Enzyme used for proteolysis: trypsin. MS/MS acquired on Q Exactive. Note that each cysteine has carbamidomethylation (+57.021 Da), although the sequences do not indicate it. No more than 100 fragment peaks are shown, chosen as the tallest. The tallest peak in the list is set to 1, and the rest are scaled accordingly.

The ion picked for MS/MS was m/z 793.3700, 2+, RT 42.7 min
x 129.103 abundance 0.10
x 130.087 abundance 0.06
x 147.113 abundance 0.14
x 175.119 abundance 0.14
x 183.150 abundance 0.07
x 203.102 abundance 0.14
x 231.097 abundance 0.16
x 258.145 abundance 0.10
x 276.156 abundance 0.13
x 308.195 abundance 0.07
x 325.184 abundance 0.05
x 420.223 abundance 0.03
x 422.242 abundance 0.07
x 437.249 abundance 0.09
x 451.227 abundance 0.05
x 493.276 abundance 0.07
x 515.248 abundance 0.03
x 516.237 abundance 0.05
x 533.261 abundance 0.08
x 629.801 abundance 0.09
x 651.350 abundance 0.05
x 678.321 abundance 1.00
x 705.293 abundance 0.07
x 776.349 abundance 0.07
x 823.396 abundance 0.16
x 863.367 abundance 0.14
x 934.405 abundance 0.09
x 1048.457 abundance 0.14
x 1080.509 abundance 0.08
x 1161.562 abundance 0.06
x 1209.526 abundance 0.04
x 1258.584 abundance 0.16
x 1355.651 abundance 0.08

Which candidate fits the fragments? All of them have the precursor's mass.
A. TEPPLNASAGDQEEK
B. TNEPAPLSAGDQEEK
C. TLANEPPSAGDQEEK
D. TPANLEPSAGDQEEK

Candidate A, TEPPLNASAGDQEEK. The b and y ions that match come to 13 for A, 6 for B, 6 for C and 6 for D.

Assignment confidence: very strong
Marked peaks: 129.103 is y1-H2O | 130.087 is y1-NH3 | 147.113 is y1 | 203.102 is a2 | 231.097 is b2 | 258.145 is y2-H2O | 276.156 is y2 | 308.195 is internal PPL | 422.242 is internal PPLN | 493.276 is internal PPLNA | 515.248 is y4-H2O | 516.237 is y4-NH3 | 533.261 is y4 | 629.801 is y12(2+) | 678.321 is y13(2+) | 705.293 is y6 | 776.349 is y7 | 863.367 is y8 | 934.405 is y9 | 1048.457 is y10 | 1258.584 is y12 | 1355.651 is y13